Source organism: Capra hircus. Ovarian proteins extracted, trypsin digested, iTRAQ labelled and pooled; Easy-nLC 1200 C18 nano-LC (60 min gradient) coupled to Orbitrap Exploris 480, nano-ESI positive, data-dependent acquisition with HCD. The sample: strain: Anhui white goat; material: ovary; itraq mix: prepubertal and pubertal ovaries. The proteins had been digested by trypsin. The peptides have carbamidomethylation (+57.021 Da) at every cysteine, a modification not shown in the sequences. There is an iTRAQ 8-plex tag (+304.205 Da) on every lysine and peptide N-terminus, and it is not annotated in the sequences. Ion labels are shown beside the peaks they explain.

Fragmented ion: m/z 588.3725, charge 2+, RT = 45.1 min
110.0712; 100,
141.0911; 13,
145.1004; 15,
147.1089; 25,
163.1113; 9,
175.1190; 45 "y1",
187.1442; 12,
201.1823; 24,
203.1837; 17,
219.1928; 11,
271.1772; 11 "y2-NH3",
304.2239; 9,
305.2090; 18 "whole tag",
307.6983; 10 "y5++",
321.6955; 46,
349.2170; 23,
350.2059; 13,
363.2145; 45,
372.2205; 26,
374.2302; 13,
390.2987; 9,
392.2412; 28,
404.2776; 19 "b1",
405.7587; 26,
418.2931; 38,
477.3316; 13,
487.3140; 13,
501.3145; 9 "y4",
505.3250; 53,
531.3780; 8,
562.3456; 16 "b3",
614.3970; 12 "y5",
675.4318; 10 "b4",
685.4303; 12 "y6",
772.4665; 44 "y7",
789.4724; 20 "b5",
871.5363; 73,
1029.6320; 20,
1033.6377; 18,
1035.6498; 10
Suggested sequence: VSALNVLR
Confidence in the match: 99%
Next best: -
Chemical formula: C45[13C]7H94N15[15N]O14
Theoretical neutral mass: 1174.7341 Da
Precursor mass error: -3.1 ppm
Matched intensity: 24%
Neutral mass: 1174.730 Da